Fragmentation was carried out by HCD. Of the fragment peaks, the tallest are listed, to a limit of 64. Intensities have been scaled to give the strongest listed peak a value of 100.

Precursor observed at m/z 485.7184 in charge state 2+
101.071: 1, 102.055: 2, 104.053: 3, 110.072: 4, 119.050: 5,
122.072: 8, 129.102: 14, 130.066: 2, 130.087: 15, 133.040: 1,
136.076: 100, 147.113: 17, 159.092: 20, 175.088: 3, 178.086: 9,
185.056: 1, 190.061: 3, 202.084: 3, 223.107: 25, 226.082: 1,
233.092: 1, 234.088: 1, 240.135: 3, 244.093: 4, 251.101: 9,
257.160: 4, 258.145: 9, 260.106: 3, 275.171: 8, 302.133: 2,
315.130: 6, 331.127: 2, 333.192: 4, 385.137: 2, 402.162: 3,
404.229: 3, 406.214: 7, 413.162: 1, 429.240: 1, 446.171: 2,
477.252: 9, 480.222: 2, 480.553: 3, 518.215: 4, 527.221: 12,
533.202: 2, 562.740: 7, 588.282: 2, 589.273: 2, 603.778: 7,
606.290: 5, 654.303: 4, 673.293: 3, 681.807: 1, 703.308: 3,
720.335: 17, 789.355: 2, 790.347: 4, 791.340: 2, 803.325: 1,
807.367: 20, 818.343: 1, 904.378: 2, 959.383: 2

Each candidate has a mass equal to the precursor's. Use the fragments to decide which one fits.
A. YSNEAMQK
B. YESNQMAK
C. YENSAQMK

The answer is A.

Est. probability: 0.99
Peaks accounted for: [(101.071, "imm(Q)"), (102.055, "imm(E)"), (104.053, "imm(M)"), (129.102, "y1-H2O"), (130.087, "y1-NH3"), (136.076, "imm(Y)"), (147.113, "y1"), (202.084, "int SN"), (223.107, "a2"), (226.082, "int NE-H2O"), (233.092, "b2-H2O"), (244.093, "int NE"), (251.101, "b2"), (257.160, "y2-H2O"), (258.145, "y2-NH3"), (260.106, "int MQ"), (275.171, "y2"), (315.130, "int NEA"), (331.127, "int SNE"), (402.162, "int SNEA"), (406.214, "y3"), (446.171, "int NEAM"), (477.252, "y4"), (588.282, "y5-H2O"), (589.273, "y5-NH3"), (606.290, "y5"), (703.308, "y6-NH3"), (720.335, "y6"), (789.355, "y7-H2O"), (790.347, "y7-NH3"), (807.367, "y7")]